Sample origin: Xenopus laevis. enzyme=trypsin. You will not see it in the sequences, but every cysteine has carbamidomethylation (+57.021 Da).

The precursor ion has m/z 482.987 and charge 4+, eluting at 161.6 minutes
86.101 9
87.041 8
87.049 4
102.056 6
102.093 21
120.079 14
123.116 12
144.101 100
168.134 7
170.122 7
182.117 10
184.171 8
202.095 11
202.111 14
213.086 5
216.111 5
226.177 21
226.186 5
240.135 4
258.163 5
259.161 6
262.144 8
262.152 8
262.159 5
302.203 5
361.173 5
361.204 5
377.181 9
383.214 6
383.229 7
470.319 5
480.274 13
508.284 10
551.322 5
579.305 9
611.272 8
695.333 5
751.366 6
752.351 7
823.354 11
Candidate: RFGFADGLELPDSFDSR
Posterior probability: 99%
Theoretical neutral mass: 1927.9064 Da | Explained intensity: 23% | Backbone bonds with an ion: 8 of 16 | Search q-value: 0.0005 | Order taken from the database: R1-G3, D6-G7, L8-L10, P11-D12, S13-F14, S16-R17
Ions assigned:
86.101 9 none
87.041 8 none
87.049 4 none
102.056 6 imm(E)
102.093 21 none
120.079 14 imm(F)
123.116 12 none
144.101 100 none
168.134 7 none
170.122 7 none
182.117 10 none
184.171 8 none
202.095 11 none
202.111 14 none
213.086 5 none
216.111 5 none
226.177 21 none
226.186 5 none
240.135 4 none
258.163 5 none
259.161 6 none
262.144 8 none
262.152 8 y2
262.159 5 none
302.203 5 none
361.173 5 none
361.204 5 b3
377.181 9 y3
383.214 6 none
383.229 7 none
470.319 5 none
480.274 13 a4
508.284 10 b4
551.322 5 none
579.305 9 b5
611.272 8 y5
695.333 5 none
751.366 6 b7
752.351 7 none
823.354 11 y7